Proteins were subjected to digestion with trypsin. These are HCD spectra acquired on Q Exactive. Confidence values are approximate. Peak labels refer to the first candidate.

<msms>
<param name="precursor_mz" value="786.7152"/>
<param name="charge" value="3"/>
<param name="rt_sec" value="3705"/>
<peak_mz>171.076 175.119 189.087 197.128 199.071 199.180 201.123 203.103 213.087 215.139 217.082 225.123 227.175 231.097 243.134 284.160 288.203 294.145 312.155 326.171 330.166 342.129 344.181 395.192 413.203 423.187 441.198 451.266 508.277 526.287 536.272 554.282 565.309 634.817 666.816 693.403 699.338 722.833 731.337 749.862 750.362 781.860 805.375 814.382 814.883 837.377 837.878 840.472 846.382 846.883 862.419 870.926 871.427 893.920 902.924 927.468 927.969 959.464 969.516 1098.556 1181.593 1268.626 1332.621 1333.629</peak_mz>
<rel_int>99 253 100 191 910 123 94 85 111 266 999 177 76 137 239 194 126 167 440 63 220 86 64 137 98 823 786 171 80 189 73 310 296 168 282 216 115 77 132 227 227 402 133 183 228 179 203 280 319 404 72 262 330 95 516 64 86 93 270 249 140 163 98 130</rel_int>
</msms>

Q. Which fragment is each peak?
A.
175.119  y1 +R
288.203  y2 +L
451.266  y3 +Y
565.309  y4 +N
693.403  y5 +K
840.472  y6 +F
969.516  y7 +E
1098.556  y8 +E
1332.621  y10 +SM(+15.99)
666.816  y10^2
731.337  y11^2 +E
781.860  y12^2 +T
846.382  y13^2 +E
902.924  y14^2 +L
959.464  y15^2 +I
225.123  b2 +(-17.03)-QL
312.155  b3 +S
441.198  b4 +E
554.282  b5 +I
1181.593  y9-64
1268.626  y10-64
634.817  y10-64^2
699.338  y11-64^2
749.862  y12-64^2
814.382  y13-64^2
837.377  y13-18^2
870.926  y14-64^2
893.920  y14-18^2
927.468  y15-64^2
294.145  b3-18
423.187  b4-18
536.272  b5-18
197.128  a2
284.160  a3
413.203  a4
526.287  a5
189.087  SE-28 internal
199.071  SE-18 internal
199.180  IL-28 internal
201.123  LS internal
203.103  ET-28 internal
213.087  ET-18 internal
215.139  EI-28 internal
217.082  SE internal
227.175  IL internal
231.097  ET internal
243.134  EI internal
326.171  LET-18 internal
330.166  LSE internal
344.181  LET internal
750.362  y12-64^2 isotope
814.883  y13-64^2 isotope
837.878  y13-18^2 isotope
846.883  y13^2 isotope
871.427  y14-64^2 isotope
927.969  y15-64^2 isotope
1333.629  y10 isotope

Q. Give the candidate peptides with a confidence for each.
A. (-17.03)-QLSEILETESM(+15.99)EEFKNYLR (0.99)

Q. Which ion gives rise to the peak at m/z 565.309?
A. m/z 565.309 corresponds to y4, i.e. the last 4 residues (NYLR), charge 1+.

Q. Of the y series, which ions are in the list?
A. y1, y2, y3, y4, y5, y6, y7, y8, y10, y11, y12, y13, y14 and y15.

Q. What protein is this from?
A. A-type ATP synthase subunit C (atpC, O27038, Methanothermobacter thermautotrophicus), residues 68 to 86.

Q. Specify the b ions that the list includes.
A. b2, b3, b4 and b5.